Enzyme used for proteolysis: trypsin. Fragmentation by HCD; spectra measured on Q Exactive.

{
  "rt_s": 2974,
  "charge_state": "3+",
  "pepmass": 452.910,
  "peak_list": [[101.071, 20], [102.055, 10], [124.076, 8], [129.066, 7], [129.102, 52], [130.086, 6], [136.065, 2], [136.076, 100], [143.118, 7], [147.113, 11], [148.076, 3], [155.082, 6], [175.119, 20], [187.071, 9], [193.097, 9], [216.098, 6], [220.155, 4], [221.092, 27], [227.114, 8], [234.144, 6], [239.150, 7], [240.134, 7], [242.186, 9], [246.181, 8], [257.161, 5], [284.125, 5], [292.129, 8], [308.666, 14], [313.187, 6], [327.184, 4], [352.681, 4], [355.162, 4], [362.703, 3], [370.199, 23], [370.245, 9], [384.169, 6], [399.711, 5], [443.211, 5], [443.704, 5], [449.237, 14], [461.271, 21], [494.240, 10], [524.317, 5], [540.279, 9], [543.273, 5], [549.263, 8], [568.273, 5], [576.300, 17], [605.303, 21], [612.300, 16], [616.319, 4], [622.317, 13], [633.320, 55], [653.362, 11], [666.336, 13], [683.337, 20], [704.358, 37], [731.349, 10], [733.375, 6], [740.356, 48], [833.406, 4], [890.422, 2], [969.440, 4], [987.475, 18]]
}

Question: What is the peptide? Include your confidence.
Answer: LKQPGEAGDSQVK
Est. probability: 99%

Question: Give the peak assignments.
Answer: y1 147.113; y2 246.181; y4 461.271; y5 576.300; y6 633.320; y7 704.358; y7 2+ 352.681; y8 833.406; y9 890.422; y10 987.475; y10 2+ 494.240; y12 2+ 622.317; b2 242.186; b3 370.245; b5 524.317; b6 653.362; b6 2+ 327.184; b7 2+ 362.703; y1-H2O 129.102; y1-NH3 130.086; y11-H2O 2+ 549.263; int(PGE) 284.125; int(PGEA) 355.162; imm(Q) 101.071; imm(E) 102.055